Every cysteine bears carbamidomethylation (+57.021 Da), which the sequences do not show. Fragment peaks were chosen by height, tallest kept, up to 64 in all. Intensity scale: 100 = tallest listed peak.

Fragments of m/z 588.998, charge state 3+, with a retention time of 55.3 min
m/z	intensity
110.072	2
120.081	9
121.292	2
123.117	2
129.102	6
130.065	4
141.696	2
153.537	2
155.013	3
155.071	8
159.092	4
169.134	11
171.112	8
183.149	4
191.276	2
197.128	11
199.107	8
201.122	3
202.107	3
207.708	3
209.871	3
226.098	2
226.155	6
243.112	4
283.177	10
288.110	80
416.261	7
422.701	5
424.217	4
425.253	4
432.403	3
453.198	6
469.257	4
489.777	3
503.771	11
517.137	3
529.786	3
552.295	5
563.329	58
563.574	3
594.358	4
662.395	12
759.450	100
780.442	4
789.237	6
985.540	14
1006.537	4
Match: TPLGPKWPEPVFGRLA (0.90)
Mods: none
Chemical formula: C85H129N21O20
Theoretical neutral mass: 1763.9723 Da
Share of listed intensity explained: 62%
Taxon: Homo sapiens
Neutral mass: 1763.972 Da
Stretches of unproven order: T1-P2, L3-K6, P8-E9, G13-A16
Marked peaks:
mz,ion
759.450,y7
563.329,y5
985.540,y9
662.395,y6
503.771,b9²⁺
169.134,internal PV-CO
197.128,internal PV
283.177,internal GPK
120.081,imm. F
199.107,b2
171.112,a2
416.261,y4
226.155,internal PK
552.295,b10²⁺
780.442,b7
1006.537,b9
159.092,imm. W
469.257,internal GPKW
594.358,b6

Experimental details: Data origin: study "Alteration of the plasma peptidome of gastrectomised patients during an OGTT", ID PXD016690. This sample is of Homo sapiens origin. Recorded for this sample: material: blood plasma; extract: acetonitrile precipitation and HLB solid-phase extraction (peptides). No protease digestion was performed before the peptides were measured. Spectra from Q Exactive.